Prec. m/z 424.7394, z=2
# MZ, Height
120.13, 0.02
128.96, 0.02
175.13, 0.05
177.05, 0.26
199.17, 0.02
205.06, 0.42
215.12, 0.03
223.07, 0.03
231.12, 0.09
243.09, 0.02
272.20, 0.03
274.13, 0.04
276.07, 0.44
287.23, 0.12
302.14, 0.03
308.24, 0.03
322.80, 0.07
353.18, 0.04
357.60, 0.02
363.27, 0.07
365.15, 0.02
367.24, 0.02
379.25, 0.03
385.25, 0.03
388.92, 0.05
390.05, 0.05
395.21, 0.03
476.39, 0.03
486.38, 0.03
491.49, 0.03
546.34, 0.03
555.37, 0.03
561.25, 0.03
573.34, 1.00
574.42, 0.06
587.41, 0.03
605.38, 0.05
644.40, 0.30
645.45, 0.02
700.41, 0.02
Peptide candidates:
* KM(+15.99)SPLTR, very strong
Chemical formula: C35H65N11O11S | Explained intensity: 47% | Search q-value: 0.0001 | Neutral mass: 847.464 Da | Order not fixed by the main ion series: K1-M2, P4-T6
Explained peaks:
175.13,y1
486.38,y4
573.34,y5
363.27,b3
276.07,b2 or y2
287.23,y5++ or b5++
574.42,y5 13C

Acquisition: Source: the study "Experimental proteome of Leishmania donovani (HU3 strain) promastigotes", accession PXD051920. The sample was taken from Leishmania donovani. Sample details: strain: HU3; material: promastigote cells; time: mid-logarithmic growth phase; medium: RPMI with 10% fetal bovine serum and hemin. The proteins were cleaved with trypsin. Instrument used: LTQ Orbitrap Velos. Fragment m/z values are accurate only to about 0.5.